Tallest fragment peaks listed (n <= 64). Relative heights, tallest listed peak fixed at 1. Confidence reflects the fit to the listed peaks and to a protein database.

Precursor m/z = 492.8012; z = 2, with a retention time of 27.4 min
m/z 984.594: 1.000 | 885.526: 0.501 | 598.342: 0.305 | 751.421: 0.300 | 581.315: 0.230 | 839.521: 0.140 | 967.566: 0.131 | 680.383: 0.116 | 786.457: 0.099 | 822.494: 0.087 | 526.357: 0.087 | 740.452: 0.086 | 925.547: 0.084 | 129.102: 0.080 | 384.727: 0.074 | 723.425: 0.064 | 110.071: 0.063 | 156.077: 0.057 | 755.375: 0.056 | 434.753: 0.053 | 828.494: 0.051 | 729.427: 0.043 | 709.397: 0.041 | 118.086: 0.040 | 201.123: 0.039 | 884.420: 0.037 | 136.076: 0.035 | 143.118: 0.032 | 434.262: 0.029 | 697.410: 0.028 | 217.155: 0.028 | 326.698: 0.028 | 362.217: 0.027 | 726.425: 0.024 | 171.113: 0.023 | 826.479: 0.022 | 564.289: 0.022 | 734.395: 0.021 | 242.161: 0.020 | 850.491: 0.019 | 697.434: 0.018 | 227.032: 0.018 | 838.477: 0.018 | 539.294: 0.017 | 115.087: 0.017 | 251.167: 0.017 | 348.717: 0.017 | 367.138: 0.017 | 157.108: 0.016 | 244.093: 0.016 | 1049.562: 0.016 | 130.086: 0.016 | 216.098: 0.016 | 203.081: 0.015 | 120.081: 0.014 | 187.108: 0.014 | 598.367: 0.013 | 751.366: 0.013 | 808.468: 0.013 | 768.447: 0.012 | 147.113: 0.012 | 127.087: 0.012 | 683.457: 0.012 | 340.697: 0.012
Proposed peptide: RVARDVAVV [99%]
Modified residues: none
Elemental formula: C42H77N15O12
Monoisotopic mass: 983.5876 Da
Error: +0.2 ppm
Intensity explained: 52%
Bond coverage: 7 of 8
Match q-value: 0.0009
Protein's organism: Homo sapiens
Measured neutral mass: 983.588 Da
Order not shown by the fragments: A3-R4
Matched peaks:
m/z 984.594: parent
m/z 598.342: b5
m/z 751.421: b7-NH3
m/z 581.315: b5-NH3
m/z 680.383: b6-NH3
m/z 740.452: a7
m/z 384.727: b7^2
m/z 828.494: y8
m/z 729.427: y7
m/z 118.086: y1
m/z 434.262: b8^2
m/z 697.410: b6
m/z 217.155: y2
m/z 242.161: b4^2
m/z 850.491: b8-NH3
m/z 768.447: b7
m/z 340.697: b6-NH3^2

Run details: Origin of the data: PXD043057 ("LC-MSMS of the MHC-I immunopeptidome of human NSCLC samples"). The sample comes from Homo sapiens. Sample conditions: material: lung tumor tissue; clinical group: non-small cell lung carcinoma; extract: MHC class I immunoprecipitation (W6/32), eluted peptides. Enzyme: none (no digestion step). Measurements were performed with orbitrap as the instrument.